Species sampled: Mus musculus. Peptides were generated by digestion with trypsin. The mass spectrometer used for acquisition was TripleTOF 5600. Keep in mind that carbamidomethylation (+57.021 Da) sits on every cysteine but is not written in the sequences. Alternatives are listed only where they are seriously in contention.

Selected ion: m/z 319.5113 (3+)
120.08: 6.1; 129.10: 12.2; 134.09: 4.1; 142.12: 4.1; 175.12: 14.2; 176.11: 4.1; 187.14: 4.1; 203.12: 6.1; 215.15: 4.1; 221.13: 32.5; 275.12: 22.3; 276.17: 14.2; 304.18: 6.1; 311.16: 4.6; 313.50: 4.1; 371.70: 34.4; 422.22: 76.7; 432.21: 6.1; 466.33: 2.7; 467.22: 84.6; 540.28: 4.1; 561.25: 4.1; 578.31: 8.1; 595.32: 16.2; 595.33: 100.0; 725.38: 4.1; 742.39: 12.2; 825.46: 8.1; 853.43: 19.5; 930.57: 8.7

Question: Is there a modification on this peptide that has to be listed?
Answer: Nope.

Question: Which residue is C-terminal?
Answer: Arginine, i.e. R.

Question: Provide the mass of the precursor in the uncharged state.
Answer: From (m/z − 1.00728) × 3 we get 955.512 Da.

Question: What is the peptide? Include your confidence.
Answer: LTFKYER
Assignment confidence: 99%
Not ruled out: none close

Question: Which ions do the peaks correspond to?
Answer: 467.22 y3+; 595.32 y4+; 742.39 y5+; 371.70 y5++; 422.22 y6++; 725.38 y5-NH3+; 187.14 a2+; 313.50 p-H2O+++; 276.17 int(FK); 120.08 imm. F